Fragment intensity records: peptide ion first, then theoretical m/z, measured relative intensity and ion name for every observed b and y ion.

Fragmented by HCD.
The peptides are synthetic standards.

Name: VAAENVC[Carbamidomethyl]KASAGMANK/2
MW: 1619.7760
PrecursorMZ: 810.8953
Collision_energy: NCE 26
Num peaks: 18
147.113 9 y1
171.113 11 b2
242.150 11 b3
261.156 34 y2
332.193 20 y3
485.235 20 b5
584.304 36 b6
625.803 40 y12++
678.324 30 y7
690.324 49 y13++
725.842 100 y14++
749.361 39 y8
761.361 21 y15++
877.456 20 y9
943.467 18 b9
1037.487 92 y10
1136.555 15 y11
1250.598 42 y12

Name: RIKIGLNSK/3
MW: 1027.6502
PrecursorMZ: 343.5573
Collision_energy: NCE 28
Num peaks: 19
147.113 14 y1
199.647 2 b3++
234.145 20 y2
256.189 22 b4++
270.192 23 b2
284.700 4 b5++
316.192 4 y6++
341.242 2 b6++
348.188 26 y3
380.240 1 y7++
398.287 95 b3
441.780 9 b8++
461.272 13 y4
511.371 6 b4
518.293 100 y5
568.393 7 b5
631.377 14 y6
681.477 4 b6
795.520 1 b7

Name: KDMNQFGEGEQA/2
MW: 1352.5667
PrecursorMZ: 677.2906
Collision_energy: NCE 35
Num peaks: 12
218.114 100 y2
244.129 26 b2
375.170 39 b3
404.178 9 y4
489.213 24 b4
590.242 15 y6
617.271 52 b5
764.340 72 b6
821.361 41 b7
950.404 63 b8
1007.425 67 b9
1136.468 50 b10

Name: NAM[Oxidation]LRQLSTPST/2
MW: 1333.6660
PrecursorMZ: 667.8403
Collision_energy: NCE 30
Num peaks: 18
120.066 4 y1
186.087 3 b2
207.098 8 y2
304.150 100 y3
333.123 5 b3
365.687 2 b6++
405.198 11 y4
422.229 3 b7++
465.745 2 b8++
602.308 4 b5
608.311 1 b11++
730.366 4 b6
843.451 17 b7
889.474 2 y8
930.483 13 b8
1002.558 5 y9
1031.530 73 b9
1149.593 2 y10

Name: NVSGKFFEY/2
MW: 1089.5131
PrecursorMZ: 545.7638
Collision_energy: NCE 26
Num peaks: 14
182.081 27 y1
214.119 49 b2
301.151 4 b3
311.124 3 y2
455.227 1 b8++
488.742 3 y8++
605.261 2 y4
633.336 2 b6
733.356 2 y5
780.404 4 b7
790.377 12 y6
877.409 100 y7
909.446 10 b8
976.477 2 y8

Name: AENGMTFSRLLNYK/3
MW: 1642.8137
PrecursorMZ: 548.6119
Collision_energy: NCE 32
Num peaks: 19
147.113 20 y1
201.087 47 b2
310.176 21 y2
315.130 3 b3
372.151 1 b4
424.219 13 y3
447.264 6 y7++
520.798 13 y8++
537.303 6 y4
571.322 41 y9++
636.842 15 y10++
650.387 1 y5
665.353 46 y11++
722.374 100 y12++
786.896 10 y13++
806.488 2 y6
893.520 9 y7
1040.589 13 y8
1141.636 15 y9

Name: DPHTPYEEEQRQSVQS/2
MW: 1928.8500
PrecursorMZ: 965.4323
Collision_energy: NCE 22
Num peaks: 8
350.146 2 b3
451.194 5 b4
790.863 1 y13++
848.882 3 b14++
859.392 51 y14++
907.919 100 y15++
912.911 4 b15++
1479.671 2 y12

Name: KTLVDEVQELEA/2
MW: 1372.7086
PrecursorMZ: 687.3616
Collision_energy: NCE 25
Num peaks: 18
219.098 27 y2
230.150 2 b2
332.182 15 y3
343.234 3 b3
442.302 21 b4
457.253 11 b8++
461.224 5 y4
521.774 75 b9++
557.329 9 b5
578.316 29 b10++
589.283 7 y5
642.838 22 b11++
686.372 12 b6
688.351 2 y6
785.440 28 b7
913.499 31 b8
1042.542 100 b9
1155.626 57 b10